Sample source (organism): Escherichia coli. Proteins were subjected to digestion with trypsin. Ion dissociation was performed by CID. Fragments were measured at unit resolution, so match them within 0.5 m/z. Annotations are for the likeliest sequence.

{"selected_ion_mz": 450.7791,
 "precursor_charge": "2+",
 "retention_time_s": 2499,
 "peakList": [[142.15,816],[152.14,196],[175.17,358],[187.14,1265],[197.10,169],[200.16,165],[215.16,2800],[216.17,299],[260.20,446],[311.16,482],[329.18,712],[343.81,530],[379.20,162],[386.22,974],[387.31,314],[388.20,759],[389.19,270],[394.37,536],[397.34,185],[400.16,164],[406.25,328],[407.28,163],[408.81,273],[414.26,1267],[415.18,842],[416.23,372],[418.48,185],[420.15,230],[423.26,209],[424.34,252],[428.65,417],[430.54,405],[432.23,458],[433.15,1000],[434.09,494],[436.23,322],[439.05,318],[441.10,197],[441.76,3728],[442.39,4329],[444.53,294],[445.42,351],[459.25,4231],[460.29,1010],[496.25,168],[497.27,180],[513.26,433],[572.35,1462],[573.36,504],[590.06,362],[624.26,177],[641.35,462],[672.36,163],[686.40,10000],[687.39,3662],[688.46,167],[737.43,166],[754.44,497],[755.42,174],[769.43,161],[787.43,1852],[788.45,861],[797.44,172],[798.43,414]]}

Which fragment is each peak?
187.14 is a2+, 215.16 is b2+, 260.20 is y2+, 311.16 is b3-H2O+, 329.18 is b3+, 343.81 is y6++, 388.20 is y3+, 389.19 is y3+ isotope, 394.37 is y7++, 414.26 is a4+, 424.34 is b4-H2O+, 441.76 is parent-H2O++, 459.25 is y4+, 460.29 is y4+ isotope, 513.26 is b5+, 572.35 is y5+, 573.36 is y5+ isotope, 641.35 is b6+, 686.40 is y6+, 687.39 is y6+ isotope, 754.44 is b7+, 755.42 is b7+ isotope, 787.43 is y7+, 788.45 is y7+ isotope

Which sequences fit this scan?
ITNIAQLK 0.99

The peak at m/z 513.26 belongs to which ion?
The peak at m/z 513.26 comes from b5+, that is, the first 5 residues (ITNIA), charge 1+.

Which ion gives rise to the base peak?
m/z 686.40 is due to y6+, that is, the last 6 residues (NIAQLK), charge 1+.

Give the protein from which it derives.
Glycine betaine/proline betaine-binding periplasmic protein (proX, P0AFM3), residues 129 to 136.

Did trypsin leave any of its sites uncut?
Zero missed sites.